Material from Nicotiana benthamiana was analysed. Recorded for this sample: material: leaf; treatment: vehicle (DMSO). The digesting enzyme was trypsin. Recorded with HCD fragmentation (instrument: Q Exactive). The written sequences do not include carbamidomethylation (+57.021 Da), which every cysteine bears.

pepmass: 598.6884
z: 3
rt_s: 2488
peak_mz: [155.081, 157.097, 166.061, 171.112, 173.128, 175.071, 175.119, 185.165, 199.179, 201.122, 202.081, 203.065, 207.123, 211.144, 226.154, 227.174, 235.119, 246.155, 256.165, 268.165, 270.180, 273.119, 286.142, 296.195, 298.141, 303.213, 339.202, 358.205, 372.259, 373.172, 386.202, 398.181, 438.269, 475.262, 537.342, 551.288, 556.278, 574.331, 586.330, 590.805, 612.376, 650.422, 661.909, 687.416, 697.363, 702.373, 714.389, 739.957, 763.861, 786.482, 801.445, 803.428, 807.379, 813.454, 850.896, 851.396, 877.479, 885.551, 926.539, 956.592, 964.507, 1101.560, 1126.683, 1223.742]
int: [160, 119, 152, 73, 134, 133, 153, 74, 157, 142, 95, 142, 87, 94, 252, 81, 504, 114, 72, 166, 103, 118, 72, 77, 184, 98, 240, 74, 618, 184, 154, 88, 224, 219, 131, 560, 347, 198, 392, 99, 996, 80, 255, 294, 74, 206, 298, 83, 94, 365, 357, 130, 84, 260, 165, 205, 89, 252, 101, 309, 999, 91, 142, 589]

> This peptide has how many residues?
18 residues long.

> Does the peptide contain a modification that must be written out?
None to report.

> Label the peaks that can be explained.
mz,ion
175.07,a2
203.07,b2
256.17,internal-GVV
268.17,internal-PGL
270.18,internal-IGV
296.20,internal-VVP
298.14,b3-H2O
303.21,y2
339.20,internal-PGLA
373.17,b4
438.27,internal-PGLAV
475.26,y4
537.34,internal-PGLAVV
574.33,y5
612.38,y12++
661.91,y13++
687.42,y6
739.96,y15++
786.48,y7
885.55,y8
956.59,y9
1126.68,y11
1223.74,y12

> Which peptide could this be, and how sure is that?
#1 DSIGVVPGLAVVLVGDRK, probability 99%

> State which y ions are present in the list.
y2, y4, y5, y6, y7, y8, y9, y11, y12, y13 and y15.

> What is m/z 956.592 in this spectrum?
The annotation at m/z 956.592 is y9, which stands for the last 9 residues (AVVLVGDRK), charge 1+.

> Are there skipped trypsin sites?
Yes, 1: after R17.

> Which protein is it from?
Bifunctional protein FolD 4, chloroplastic-like (LOC104241860, A0A1U7Y8G4, Nicotiana sylvestris), residues 103 to 120; number of other genes with the same peptide: 1.